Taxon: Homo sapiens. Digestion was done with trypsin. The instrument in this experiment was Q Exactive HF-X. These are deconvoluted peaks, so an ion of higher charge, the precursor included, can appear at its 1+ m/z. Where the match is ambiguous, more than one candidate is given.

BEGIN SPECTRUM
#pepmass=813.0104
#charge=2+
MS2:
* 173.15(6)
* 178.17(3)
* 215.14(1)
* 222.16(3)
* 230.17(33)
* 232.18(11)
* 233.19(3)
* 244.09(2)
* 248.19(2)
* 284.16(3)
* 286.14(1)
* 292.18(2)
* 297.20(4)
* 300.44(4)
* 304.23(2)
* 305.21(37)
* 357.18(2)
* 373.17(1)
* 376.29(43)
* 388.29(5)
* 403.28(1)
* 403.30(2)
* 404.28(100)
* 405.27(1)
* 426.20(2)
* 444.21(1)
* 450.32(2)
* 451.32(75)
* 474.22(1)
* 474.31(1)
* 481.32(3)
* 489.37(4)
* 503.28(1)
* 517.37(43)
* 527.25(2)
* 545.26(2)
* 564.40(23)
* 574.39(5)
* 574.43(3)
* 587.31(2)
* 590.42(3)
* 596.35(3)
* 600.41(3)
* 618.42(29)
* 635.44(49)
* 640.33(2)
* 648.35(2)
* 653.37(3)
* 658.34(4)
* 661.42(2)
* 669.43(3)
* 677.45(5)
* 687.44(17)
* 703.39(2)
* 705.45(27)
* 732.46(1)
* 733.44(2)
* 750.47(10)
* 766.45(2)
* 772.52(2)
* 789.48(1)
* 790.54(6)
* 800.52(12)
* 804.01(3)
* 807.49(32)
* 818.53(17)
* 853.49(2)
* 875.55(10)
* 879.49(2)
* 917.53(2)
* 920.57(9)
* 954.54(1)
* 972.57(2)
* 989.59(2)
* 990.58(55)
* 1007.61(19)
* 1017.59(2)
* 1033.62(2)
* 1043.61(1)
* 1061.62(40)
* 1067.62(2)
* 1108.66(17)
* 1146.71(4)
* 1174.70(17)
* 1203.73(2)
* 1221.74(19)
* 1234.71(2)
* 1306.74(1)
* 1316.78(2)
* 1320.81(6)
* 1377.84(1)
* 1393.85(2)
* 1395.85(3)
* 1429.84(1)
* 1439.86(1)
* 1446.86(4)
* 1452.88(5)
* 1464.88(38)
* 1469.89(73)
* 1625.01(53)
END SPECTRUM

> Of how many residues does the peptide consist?
10 residues long.

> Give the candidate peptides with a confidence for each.
(tmtpro)-VLTSLGDAIK(tmtpro) [0.99]

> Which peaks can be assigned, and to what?
215.14: internal-LT, 244.09: internal-GDA, 286.14: internal-LGD, 305.21: intact tag, 357.18: internal-LGDA, 373.17: internal-SLGD, 376.29: a1, 404.28: b1, 451.32: y1, 489.37: a2, 517.37: b2, 564.40: y2, 590.42: a3, 600.41: b3-H2O, 618.42: b3, 635.44: y3, 677.45: a4, 687.44: b4-H2O, 705.45: b4, 732.46: y4-H2O, 733.44: y4-NH3, 750.47: y4, 789.48: y5-H2O, 790.54: a5, 800.52: b5-H2O, 804.01: precursor-H2O^2, 807.49: y5, 818.53: b5, 875.55: b6, 920.57: y6, 972.57: b7-H2O, 989.59: y7-H2O, 990.58: b7, 1007.61: y7, 1033.62: a8, 1043.61: b8-H2O, 1061.62: b8, 1108.66: y8, 1146.71: a9, 1174.70: b9, 1203.73: y9-H2O, 1221.74: y9, 1625.01: precursor